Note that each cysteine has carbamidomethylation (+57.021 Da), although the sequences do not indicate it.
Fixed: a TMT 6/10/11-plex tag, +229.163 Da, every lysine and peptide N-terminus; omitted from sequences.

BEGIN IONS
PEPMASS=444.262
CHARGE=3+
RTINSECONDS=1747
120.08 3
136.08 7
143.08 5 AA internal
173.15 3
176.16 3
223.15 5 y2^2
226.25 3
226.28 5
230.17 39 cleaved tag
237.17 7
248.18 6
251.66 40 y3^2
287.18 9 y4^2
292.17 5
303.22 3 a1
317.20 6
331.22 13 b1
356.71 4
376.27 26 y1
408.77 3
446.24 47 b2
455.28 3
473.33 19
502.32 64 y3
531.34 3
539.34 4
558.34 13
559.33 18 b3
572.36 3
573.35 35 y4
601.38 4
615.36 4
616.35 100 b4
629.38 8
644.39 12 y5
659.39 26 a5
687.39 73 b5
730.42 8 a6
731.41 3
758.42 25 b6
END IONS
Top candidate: TDLGAAAGS[Dehydrated]K (probable, 90%)
Modifications: dehydration on S9; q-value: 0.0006; Protein: H/ACA ribonucleoprotein complex subunit 2 (NHP2, Q9NX24); Protein positions: 112-121; Stretches of unproven order: none

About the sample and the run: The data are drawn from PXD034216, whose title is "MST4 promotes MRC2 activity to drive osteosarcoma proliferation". Source species: Homo sapiens. Sample conditions: strain: SaOS-2; material: osteosarcoma cells; tmt mix: MST4 overexpression and empty vector control, three replicates each. Digestion protease: trypsin. Recorded with HCD fragmentation (instrument: Orbitrap Fusion).